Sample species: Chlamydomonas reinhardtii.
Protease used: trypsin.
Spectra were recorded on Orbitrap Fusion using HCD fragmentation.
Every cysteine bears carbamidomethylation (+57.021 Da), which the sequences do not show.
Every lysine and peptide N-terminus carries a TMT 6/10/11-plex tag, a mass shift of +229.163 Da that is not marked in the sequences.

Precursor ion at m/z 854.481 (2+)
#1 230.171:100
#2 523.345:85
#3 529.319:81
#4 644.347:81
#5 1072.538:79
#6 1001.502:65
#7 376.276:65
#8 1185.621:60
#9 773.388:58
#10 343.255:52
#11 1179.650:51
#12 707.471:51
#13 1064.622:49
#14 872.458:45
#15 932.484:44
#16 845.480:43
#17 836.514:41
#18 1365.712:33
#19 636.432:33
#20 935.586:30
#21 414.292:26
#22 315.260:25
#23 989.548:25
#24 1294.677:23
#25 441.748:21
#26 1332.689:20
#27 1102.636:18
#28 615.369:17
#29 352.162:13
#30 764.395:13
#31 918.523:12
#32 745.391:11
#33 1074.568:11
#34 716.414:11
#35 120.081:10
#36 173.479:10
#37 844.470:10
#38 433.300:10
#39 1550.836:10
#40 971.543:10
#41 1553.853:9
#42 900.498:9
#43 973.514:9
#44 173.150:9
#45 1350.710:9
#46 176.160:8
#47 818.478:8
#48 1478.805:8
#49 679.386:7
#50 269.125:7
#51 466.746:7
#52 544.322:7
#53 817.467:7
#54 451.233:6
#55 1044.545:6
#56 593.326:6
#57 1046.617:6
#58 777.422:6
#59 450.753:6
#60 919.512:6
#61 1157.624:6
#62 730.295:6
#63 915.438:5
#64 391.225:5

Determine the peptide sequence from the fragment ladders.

The neutral mass calculated from the precursor m/z 854.481 and charge 2+ is 1706.947 Da.

y series from the C-terminal end, starting value H2O + H+ (19.018):
y1 376.276: +357.258 = K(+229.16)
y2 523.345: +147.069 = F
y3 636.432: +113.087 = L/I
y4 707.471: +71.039 = A
y5 836.514: +129.043 = E
y6 935.586: +99.072 = V
y7 1064.622: +129.036 = E
y8 1179.650: +115.028 = D
y9 1294.677: +115.027 = D
y10 1365.712: +71.035 = A
From the final y ion to the full peptide (MH+): 342.24 = L/I with the terminal +229.16

b series, reading in from the N-terminus, initial value a proton (1.007):
b1 343.255: +342.248 = L/I with the terminal +229.16
b2 414.292: +71.037 = A
b3 529.319: +115.027 = D
b4 644.347: +115.028 = D
b5 773.388: +129.041 = E
b6 872.458: +99.070 = V
b7 1001.502: +129.044 = E
b8 1072.538: +71.036 = A
b9 1185.621: +113.083 = L/I
b10 1332.689: +147.068 = F
Remainder from the last b ion to MH+ minus water: 357.26 = K(+229.16)

Matched to LADDEVEAIFK, 1706.950 Da calc. The mass differences alone cannot distinguish L from I.

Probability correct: 0.99
Peak assignments:
* 230.171 = cleaved tag
* 523.345 = y2
* 529.319 = b3
* 644.347 = b4
* 1072.538 = b8
* 1001.502 = b7
* 376.276 = y1
* 1185.621 = b9
* 773.388 = b5
* 343.255 = b1
* 1179.650 = y8
* 707.471 = y4
* 1064.622 = y7
* 872.458 = b6
* 845.480 = prec-H2O 2+
* 836.514 = y5
* 1365.712 = y10
* 636.432 = y3
* 935.586 = y6
* 414.292 = b2
* 315.260 = a1
* 1294.677 = y9
* 1332.689 = b10
* 745.391 = a5
* 120.081 = imm(F)
* 1044.545 = a8
* 1046.617 = y7-H2O
* 1157.624 = a9